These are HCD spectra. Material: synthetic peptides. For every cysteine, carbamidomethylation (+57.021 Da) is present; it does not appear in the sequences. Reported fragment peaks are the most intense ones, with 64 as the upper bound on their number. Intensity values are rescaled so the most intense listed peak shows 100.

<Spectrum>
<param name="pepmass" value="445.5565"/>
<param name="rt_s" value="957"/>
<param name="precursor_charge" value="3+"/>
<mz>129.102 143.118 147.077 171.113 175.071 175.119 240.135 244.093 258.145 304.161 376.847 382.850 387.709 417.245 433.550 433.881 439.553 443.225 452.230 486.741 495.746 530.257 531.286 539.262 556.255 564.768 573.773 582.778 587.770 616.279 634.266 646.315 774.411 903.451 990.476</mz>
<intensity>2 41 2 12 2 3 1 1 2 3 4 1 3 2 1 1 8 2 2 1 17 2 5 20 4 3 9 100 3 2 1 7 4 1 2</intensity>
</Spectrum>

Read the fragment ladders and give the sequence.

Precursor m/z 445.5565 at 3+ works out to 1333.648 Da neutral mass.

y ladder, starting at 19.018 for water plus a proton, read from the C-terminus:
y1 175.119: +156.101 = R
y2 304.161: +129.042 = E
y3 417.245: +113.084 = L/I
y4 531.286: +114.041 = N
y5 646.315: +115.029 = D
y6 774.411: +128.096 = K
y7 903.451: +129.040 = E
y8 990.476: +87.025 = S
Remainder from the last y ion to MH+: 344.18 = a gap, left open

For the b series, read from the N-terminus and start from a proton (1.007):
b2 171.113: +170.106 = a gap (could be A + V, or G + L/I, in either order)
b3 258.145: +87.032 = S

From b 258.145, y 990.476 and the neutral mass: 87.04 = S

Putting the steps together: [170.106 Da]SSSEKDNLER. This is not a full sequence. Any L could be I.

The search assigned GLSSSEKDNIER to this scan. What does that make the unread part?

- GL: calculated 170.106, observed 170.106
Whole peptide: calculated 1333.647 Da, measured 1333.648.

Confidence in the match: 99%
Ion assignments:
- 175.12: y1
- 304.16: y2
- 417.25: y3
- 531.29: y4
- 646.32: y5
- 774.41: y6
- 387.71: y6 2+
- 903.45: y7
- 452.23: y7 2+
- 990.48: y8
- 495.75: y8 2+
- 539.26: y9 2+
- 582.78: y10 2+
- 171.11: b2
- 258.15: b3
- 443.23: y7-H2O 2+
- 486.74: y8-H2O 2+
- 530.26: y9-H2O 2+
- 573.77: y10-H2O 2+
- 240.14: b3-H2O
- 143.12: a2
- 439.55: precursor-H2O 3+
- 147.08: internal SS-CO
- 175.07: internal SS